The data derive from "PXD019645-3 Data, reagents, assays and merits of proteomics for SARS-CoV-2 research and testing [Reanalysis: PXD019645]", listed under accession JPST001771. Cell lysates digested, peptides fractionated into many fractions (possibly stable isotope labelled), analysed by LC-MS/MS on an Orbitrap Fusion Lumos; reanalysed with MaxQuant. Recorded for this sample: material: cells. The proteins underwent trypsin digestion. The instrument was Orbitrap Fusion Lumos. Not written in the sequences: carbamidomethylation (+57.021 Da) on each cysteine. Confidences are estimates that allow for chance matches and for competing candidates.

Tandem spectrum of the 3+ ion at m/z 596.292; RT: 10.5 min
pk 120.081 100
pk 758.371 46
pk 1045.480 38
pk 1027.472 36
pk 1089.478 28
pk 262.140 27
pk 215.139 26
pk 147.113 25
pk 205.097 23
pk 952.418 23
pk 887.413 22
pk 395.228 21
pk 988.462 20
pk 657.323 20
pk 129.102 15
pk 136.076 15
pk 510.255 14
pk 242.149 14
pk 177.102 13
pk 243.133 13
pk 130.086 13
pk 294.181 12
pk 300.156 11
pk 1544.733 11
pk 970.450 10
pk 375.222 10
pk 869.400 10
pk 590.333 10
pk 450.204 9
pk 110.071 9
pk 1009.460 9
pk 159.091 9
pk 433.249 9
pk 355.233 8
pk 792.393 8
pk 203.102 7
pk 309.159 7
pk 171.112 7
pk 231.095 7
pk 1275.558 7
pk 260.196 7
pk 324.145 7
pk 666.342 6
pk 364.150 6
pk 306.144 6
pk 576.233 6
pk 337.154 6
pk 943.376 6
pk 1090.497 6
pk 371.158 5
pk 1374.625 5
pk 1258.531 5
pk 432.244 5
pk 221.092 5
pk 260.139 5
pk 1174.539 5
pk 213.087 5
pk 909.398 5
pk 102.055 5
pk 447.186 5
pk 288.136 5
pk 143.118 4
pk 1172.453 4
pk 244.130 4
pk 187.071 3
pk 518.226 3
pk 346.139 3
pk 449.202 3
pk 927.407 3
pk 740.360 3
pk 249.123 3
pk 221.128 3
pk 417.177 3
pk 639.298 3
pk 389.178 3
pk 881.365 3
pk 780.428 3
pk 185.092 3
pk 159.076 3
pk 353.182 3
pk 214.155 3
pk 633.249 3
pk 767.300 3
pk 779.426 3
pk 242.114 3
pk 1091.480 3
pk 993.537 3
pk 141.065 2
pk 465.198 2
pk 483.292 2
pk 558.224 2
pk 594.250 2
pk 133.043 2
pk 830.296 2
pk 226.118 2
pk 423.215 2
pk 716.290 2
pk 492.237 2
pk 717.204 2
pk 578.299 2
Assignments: 147.113 is y1 +K, 260.196 is y2 +I, 590.333 is y5 +GCL, 353.182 is y6^2+ +D, 792.393 is y7 +S, 952.418 is y8 +C, 1089.478 is y9 +H, 1275.558 is y10 +W, 1374.625 is y11 +V, 1544.733 is y13 +GI, 243.133 is b2 +IE, 300.156 is b3 +G, 129.102 is y1-18, 130.086 is y1-17, 1258.531 is y10-17, 395.228 is b4-18, 215.139 is a2, 423.215 is internal VWH, 102.055 is E immonium, 110.071 is H immonium, 133.043 is C(cam) immonium, 159.091 is W immonium
Potential peptides: {"IEGIVWHCSDGCLIK": "confident"}
PTMs: only the fixed ones
Molecular formula: C78H123N21O23S2
Monoisotopic mass: 1785.8542 Da
Bonds covered: 11 of 14
Precursor neutral mass: 1785.854 Da
Order not shown by the fragments: I1-E2, G11-L13